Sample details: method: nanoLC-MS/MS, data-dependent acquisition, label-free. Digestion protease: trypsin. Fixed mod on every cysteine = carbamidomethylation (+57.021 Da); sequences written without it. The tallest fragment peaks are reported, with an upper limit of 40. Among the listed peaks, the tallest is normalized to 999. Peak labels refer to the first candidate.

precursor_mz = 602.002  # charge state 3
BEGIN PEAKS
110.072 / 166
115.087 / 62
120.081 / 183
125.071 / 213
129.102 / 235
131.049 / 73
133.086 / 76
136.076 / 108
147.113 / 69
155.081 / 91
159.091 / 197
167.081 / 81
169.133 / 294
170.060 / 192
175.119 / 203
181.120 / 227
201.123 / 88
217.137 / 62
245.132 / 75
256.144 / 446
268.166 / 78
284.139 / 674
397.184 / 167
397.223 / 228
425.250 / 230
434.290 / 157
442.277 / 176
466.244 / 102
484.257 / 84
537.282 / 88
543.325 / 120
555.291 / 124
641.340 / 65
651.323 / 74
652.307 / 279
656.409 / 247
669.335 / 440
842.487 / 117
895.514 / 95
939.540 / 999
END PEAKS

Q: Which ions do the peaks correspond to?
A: int PG 155.08 | Imm-W 159.09 | y1 175.12 | int LS 201.12 | a2 256.14 | int PGL 268.17 | b2 284.14 | b3 397.22 | y4-NH3 425.25 | y4 442.28 | b4-H2O 466.24 | b4 484.26 | b5-H2O 537.28 | y5 543.33 | b5 555.29 | a6 641.34 | b6-H2O 651.32 | b6-NH3 652.31 | y6 656.41 | b6 669.34 | y7 842.49 | y8 939.54

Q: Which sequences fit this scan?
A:
- PWLSANPVPWITPGLR (prob. 99%)